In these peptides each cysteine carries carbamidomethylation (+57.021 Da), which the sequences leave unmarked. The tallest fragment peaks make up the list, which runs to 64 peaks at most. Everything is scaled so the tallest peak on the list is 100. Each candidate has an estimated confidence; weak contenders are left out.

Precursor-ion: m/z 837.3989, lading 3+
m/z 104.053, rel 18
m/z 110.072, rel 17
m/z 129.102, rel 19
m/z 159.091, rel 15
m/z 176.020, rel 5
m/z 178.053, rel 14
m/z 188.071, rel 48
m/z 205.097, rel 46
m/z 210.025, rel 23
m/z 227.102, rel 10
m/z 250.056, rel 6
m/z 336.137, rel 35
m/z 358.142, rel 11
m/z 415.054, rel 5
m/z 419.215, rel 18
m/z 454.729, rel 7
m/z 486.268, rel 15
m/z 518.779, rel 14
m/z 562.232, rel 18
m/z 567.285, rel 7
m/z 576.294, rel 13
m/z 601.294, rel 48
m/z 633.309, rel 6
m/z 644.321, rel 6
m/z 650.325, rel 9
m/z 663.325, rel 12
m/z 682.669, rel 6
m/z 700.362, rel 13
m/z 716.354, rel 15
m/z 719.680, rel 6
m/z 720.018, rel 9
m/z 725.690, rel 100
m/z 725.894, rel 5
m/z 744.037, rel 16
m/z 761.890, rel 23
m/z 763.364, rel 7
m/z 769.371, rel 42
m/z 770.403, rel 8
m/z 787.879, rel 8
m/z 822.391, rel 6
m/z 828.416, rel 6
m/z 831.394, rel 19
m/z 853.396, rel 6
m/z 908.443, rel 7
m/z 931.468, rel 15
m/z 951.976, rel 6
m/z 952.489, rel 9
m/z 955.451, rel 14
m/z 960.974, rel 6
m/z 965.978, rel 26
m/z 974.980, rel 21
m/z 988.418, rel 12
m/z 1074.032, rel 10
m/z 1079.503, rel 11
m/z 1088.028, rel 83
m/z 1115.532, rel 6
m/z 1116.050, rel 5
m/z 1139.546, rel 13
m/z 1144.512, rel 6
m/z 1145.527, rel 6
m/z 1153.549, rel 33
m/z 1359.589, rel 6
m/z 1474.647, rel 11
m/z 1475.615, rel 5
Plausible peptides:
#1 IRTDDVHAKDNTRPGANSPEMW, high
Formula: C105H164N34O36S
Precursor error: -0.8 ppm
Matched intensity: 55%
Bond coverage: 14 of 21
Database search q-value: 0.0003
Peak assignments: 1088.028 b20++ | 601.294 b5 | 205.097 y1 | 336.137 y2 | 1153.549 b21++ | 965.978 b18-H2O++ | 761.890 b13++ | 974.980 b18++ | 831.394 precursor-H2O+++ | 562.232 y4 | 104.053 immonium M | 419.215 b7++ | 110.072 immonium H | 159.091 immonium W | 931.468 b17++ | 486.268 b4 | 955.451 y17++ | 518.779 b9++ | 700.362 b6 | 576.294 b10++ | 988.418 y9 | 358.142 PEM internal | 1474.647 y13 | 227.102 PE internal | 454.729 b8++ | 567.285 b10-H2O++ | 633.309 b11++ | 1144.512 y10

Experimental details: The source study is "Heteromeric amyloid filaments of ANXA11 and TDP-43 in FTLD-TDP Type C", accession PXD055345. Origin (species): Homo sapiens. Sample details: material: prefrontal cortex, sarkosyl-insoluble filament extract; clinical group: FTLD-TDP type C; extract: sarkosyl-insoluble, chymotrypsin digest; fraction: 3. The digestion used chymotrypsin. Mass spectrometer Q Exactive Plus, fragmentation HCD.